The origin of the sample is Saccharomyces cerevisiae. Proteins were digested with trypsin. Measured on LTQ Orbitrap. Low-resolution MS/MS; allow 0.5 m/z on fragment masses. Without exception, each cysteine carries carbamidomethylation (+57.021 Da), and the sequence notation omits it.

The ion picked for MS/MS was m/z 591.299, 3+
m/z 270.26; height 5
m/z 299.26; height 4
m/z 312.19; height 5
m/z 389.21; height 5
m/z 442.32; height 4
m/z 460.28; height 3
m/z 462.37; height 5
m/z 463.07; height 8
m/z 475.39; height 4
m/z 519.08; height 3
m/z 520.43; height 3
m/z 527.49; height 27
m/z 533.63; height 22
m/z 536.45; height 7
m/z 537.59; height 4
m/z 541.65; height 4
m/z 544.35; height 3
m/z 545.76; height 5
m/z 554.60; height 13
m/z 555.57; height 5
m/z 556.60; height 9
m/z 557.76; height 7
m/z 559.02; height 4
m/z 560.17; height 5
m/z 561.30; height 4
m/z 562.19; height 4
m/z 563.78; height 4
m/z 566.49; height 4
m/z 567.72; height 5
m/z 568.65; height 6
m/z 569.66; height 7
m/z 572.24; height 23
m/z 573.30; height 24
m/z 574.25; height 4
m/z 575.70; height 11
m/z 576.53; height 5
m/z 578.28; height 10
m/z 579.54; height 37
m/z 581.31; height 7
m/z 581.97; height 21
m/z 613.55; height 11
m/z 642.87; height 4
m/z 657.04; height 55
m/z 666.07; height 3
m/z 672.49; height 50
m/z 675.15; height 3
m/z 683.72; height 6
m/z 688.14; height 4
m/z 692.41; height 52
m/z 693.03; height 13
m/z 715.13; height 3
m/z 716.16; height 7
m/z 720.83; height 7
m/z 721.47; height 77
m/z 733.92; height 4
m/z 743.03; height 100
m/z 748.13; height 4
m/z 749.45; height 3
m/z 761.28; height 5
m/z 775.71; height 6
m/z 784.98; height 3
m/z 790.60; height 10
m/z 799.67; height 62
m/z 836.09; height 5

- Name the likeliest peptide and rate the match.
  SSLTASADDLKEIEHR (confidence 0.99)

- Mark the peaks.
  312.19: y2
389.21: b4
460.28: b5
533.63: y14³⁺ or b15³⁺
554.60: y4
555.57: y4+i
578.28: y9²⁺
613.55: y10²⁺
657.04: y11²⁺
692.41: y12²⁺
743.03: y13²⁺
790.60: b15-H2O²⁺ or y14-H2O²⁺
799.67: y14²⁺ or b15²⁺

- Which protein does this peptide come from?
  Vacuolar import and degradation protein 27 (VID27, P40157), residues 165 to 180.

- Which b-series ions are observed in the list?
  b4 and b5.